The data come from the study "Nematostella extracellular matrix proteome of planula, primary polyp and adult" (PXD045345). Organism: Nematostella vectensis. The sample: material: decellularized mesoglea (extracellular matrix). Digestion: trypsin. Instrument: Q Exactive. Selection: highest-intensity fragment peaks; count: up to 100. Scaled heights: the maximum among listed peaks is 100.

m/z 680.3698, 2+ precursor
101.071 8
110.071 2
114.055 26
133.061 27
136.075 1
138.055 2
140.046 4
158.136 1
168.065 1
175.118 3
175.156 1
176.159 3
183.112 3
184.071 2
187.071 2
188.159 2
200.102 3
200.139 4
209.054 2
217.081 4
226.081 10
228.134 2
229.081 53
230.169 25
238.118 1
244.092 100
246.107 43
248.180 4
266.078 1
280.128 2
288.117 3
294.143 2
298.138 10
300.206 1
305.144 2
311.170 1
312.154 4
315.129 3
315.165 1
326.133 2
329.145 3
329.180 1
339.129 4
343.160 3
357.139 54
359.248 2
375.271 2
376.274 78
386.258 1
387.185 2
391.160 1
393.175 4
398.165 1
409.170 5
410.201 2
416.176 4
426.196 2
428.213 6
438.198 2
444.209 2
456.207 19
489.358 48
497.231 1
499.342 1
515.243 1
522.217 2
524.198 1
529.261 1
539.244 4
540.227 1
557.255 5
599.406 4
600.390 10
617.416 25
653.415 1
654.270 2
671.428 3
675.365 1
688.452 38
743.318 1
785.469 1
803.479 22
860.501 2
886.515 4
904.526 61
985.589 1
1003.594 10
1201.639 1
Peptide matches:
1) [Acetyl]-ADQVTDAQIK[TMT6plex]	0.99
Chemical formula: C55[13C]4H99N14[15N]O21
Calculated mass: 1358.7244 Da
Precursor mass error: +0.4 ppm
Explained intensity: 79%
Bond coverage: 9 of 9
Source protein: 40S ribosomal protein S15 (NEMVEDRAFT_v1g181408, A7RS93)
Organism: Nematostella vectensis
Neutral mass: 1358.725 Da
Order not fixed by the main ion series: none
Fragment ions: 101.071: imm(Q), 114.055: b1, 187.071: internal DA, 200.102: internal AQ, 200.139: internal QV-CO, 217.081: internal TD, 228.134: internal QV, 229.081: b2, 230.169: whole tag, 244.092: internal DQ, 288.117: internal TDA, 311.170: internal QVT-H2O, 315.129: internal DAQ, 329.145: a3, 329.180: internal QVT, 339.129: b3-H2O, 343.160: internal DQV, 357.139: b3, 359.248: y1-NH3, 376.274: y1, 387.185: internal VTDA, 416.176: internal TDAQ, 428.213: a4, 438.198: b4-H2O, 444.209: internal DQVT, 456.207: b4, 489.358: y2, 529.261: a5, 539.244: b5-H2O, 540.227: b5-NH3, 557.255: b5, 599.406: y3-H2O, 600.390: y3-NH3, 617.416: y3, 654.270: b6-H2O, 671.428: y4-NH3, 688.452: y4, 743.318: b7, 785.469: y5-H2O, 803.479: y5, 886.515: y6-H2O, 904.526: y6, 985.589: y7-H2O, 1003.594: y7